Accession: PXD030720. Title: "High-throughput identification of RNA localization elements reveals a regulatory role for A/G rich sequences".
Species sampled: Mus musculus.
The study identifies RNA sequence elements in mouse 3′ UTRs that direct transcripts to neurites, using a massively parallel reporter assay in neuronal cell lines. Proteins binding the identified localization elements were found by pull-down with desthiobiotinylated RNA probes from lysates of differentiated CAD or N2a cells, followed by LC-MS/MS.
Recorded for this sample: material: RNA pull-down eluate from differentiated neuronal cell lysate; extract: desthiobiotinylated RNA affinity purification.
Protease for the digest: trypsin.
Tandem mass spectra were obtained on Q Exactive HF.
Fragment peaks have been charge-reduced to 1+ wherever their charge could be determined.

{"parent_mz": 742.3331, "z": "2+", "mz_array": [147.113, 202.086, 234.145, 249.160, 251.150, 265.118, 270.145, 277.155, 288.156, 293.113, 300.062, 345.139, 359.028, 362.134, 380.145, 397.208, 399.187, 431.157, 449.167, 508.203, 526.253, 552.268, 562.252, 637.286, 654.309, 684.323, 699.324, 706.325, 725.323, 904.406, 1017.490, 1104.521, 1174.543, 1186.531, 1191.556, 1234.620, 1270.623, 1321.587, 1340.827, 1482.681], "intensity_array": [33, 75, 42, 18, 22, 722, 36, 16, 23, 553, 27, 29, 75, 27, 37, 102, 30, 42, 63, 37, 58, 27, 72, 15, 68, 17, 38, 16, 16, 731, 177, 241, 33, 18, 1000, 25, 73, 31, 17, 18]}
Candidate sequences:
#1 YESSLYSQEYSK - almost certain, 99%
Mods: none | Intensity explained: 87% | From protein: Microtubule-associated protein 1B (Map1b, P14873) | Protein positions: 1162-1173 | Neutral mass: 1482.652 Da
Ions assigned:
m/z 1191.556: y10
m/z 904.406: y7
m/z 265.118: a2
m/z 293.113: b2
m/z 1104.521: y9
m/z 1017.490: y8
m/z 397.208: y3
m/z 562.252: b5-H2O
m/z 654.309: y5
m/z 449.167: b4-H2O
m/z 526.253: y4
m/z 234.145: y2
m/z 508.203: int(YSQE)
m/z 380.145: b3
m/z 270.145: int(SSL-H2O)
m/z 147.113: y1
m/z 345.139: int(SQE)
m/z 362.134: b3-H2O
m/z 288.156: int(SSL)
m/z 249.160: int(LY-CO)
m/z 277.155: int(LY)
m/z 637.286: y5-NH3